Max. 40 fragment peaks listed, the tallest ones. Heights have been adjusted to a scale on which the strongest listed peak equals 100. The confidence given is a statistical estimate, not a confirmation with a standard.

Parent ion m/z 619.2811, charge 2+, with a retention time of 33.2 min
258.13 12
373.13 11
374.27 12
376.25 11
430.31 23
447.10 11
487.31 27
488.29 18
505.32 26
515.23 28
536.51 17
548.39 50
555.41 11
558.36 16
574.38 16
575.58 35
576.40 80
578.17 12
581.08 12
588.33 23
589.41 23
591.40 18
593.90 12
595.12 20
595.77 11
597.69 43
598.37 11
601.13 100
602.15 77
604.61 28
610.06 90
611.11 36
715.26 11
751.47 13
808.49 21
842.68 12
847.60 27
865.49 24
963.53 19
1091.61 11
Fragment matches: 751.47 y(7); 376.25 y(7)²⁺; 808.49 y(8) +G; 865.49 y(9) +G; 548.39 y(11)²⁺ +TE; 373.13 b(3) +(carb)-VTE; 430.31 b(4) +G; 487.31 b(5) +G; 574.38 b(6) +S; 1091.61 b(11); 610.06 p-H2O²⁺
Peptide: (carb)-VTEGGSSSDVEK - 0.90
Modifications: carbamylation on the N-terminus
Formula: C48H80N14O24
Theoretical neutral mass: 1236.5470 Da
Backbone bonds with an ion: 6 of 11
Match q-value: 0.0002
Measured neutral mass: 1236.548 Da

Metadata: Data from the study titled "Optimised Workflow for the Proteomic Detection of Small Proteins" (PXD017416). The biological material was derived from Bacillus subtilis subsp. subtilis str. 168. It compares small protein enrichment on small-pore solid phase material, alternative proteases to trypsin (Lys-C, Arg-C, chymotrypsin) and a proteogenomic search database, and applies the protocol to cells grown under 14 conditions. Peptides were produced with trypsin as the protease. The method of fragmentation was CID. Low-resolution MS/MS; allow 0.5 m/z on fragment masses.